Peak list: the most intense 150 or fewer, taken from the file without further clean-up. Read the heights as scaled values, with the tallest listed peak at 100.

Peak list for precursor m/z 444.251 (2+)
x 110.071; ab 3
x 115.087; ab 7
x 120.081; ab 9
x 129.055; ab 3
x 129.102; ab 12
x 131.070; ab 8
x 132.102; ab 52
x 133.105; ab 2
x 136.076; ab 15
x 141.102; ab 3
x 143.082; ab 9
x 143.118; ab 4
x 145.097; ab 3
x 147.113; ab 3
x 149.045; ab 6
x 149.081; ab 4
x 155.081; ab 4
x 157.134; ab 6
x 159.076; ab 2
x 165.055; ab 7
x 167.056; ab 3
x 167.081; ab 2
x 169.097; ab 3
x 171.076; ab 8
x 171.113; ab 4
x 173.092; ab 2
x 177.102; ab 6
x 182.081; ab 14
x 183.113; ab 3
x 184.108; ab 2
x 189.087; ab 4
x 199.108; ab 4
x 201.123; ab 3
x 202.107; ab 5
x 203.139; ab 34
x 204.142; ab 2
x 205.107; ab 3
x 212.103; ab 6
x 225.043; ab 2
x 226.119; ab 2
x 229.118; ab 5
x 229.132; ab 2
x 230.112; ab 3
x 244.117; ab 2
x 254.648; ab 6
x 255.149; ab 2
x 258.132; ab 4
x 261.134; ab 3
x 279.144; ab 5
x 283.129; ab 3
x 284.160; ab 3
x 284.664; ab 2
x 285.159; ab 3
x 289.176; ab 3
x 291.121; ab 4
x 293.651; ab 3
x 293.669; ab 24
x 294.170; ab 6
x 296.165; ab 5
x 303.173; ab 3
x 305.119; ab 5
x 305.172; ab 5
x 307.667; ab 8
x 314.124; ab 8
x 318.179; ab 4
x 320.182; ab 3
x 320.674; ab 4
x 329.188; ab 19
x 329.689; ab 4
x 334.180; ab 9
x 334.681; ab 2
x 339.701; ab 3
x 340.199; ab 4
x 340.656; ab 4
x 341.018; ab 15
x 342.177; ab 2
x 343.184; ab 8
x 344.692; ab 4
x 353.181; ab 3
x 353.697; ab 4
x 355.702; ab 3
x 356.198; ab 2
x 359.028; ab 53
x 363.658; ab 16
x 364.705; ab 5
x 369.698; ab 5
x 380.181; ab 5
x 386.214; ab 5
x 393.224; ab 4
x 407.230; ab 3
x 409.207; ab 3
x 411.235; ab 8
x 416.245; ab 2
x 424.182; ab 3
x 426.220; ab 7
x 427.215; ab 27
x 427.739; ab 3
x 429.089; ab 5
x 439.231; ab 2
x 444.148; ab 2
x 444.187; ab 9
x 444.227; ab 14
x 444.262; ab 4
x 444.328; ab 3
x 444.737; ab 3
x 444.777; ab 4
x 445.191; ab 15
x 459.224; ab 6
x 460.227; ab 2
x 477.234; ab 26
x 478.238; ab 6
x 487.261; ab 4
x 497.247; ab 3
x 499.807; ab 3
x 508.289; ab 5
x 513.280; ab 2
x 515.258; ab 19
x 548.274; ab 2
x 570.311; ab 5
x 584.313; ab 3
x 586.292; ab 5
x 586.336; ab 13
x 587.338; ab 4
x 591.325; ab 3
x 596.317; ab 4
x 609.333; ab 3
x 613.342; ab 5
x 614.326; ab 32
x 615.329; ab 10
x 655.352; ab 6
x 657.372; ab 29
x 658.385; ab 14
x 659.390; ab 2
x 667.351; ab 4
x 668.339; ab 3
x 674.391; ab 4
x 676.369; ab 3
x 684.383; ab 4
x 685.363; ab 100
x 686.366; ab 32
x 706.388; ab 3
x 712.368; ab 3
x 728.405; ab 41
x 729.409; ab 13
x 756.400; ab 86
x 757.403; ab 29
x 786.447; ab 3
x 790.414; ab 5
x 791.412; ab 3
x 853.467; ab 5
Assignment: TQREVAAL (99%)
Modified residues: none
Formula: C37H66N12O13
Theoretical neutral mass: 886.4872 Da
Share of listed intensity explained: 45%
Bond coverage: 7 of 7
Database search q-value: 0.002
Source protein: Ribosomal protein S6 kinase alpha-4 (RPS6KA4, O75676)
Position in protein: 450-457
Organism: Homo sapiens
Observed mass: 886.487 Da
Peak identities: 132.10 is y1 | 203.14 is y2 | 658.39 is y6 | 786.45 is y7 | 230.11 is b2 | 386.21 is b3 | 515.26 is b4 | 258.13 is b4²⁺ | 614.33 is b5 | 307.67 is b5²⁺ | 685.36 is b6 | 343.18 is b6²⁺ | 756.40 is b7 | 212.10 is b2-H2O | 497.25 is b4-H2O | 596.32 is b5-H2O | 667.35 is b6-H2O | 668.34 is b6-NH3 | 334.18 is b6-H2O²⁺ | 369.70 is b7-H2O²⁺ | 487.26 is a4 | 657.37 is a6 | 728.41 is a7 | 513.28 is int QREV | 133.11 is y1+i | 204.14 is y2+i | 334.68 is b6-H2O²⁺+i | 615.33 is b5+i | 659.39 is y6+i | 686.37 is b6+i | 729.41 is a7+i | 757.40 is b7+i

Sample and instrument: Organism of origin: Homo sapiens. Experimental condition: extract: HLA-I bound peptides (immunoprecipitation). No digest: the peptides were measured without adding a protease. The peptide ions were fragmented by HCD; the mass spectrometer was Orbitrap Fusion Lumos.